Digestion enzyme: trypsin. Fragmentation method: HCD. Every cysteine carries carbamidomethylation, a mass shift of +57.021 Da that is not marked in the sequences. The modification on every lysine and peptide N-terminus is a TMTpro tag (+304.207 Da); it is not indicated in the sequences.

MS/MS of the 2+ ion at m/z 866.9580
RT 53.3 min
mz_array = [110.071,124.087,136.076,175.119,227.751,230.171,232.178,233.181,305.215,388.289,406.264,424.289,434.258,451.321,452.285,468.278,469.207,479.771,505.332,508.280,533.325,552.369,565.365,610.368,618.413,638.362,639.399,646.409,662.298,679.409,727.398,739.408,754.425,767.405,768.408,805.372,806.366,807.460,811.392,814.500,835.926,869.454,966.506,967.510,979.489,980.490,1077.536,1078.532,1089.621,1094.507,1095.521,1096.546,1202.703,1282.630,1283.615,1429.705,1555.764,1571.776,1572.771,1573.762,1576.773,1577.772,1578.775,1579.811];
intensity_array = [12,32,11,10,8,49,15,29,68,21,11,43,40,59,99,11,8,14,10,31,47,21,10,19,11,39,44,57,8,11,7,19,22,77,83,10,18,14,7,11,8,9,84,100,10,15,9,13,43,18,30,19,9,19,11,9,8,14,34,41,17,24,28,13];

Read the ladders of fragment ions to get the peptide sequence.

Precursor m/z 866.9580 at 2+ works out to 1731.901 Da neutral mass.

y ladder (C-terminus first), start = water + proton (19.018):
y1 451.321: +432.303 = K(+304.21)
y2 552.369: +101.048 = T
y3 639.399: +87.030 = S
y4 754.425: +115.026 = D
y5 869.454: +115.029 = D
y6 966.506: +97.052 = P
Last y -> MH+ (whole peptide): 766.40 = residues left unassigned

b series, read from the N-terminus, beginning at a proton (1.007):
b1 452.285: +451.278 = F with the terminal +304.21
b2 638.362: +186.077 = W
b3 767.405: +129.043 = E
b5 979.489: +212.084 = a gap that fits D + P (order open)
b6 1094.507: +115.018 = D
From the final b ion to the whole peptide (MH+ minus water): 620.39 = residues left unassigned

FWEPDDSTK matches; calculated mass 1731.896 Da.

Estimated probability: 0.99
Ion assignments: 451.321 = y1 | 552.369 = y2 | 639.399 = y3 | 754.425 = y4 | 869.454 = y5 | 966.506 = y6 | 452.285 = b1 | 638.362 = b2 | 767.405 = b3 | 979.489 = b5 | 1094.507 = b6 | 1077.536 = y7-H2O | 1078.532 = y7-NH3 | 424.289 = a1 | 610.368 = a2 | 739.408 = a3 | 305.215 = tag ion | 967.510 = y6 M+1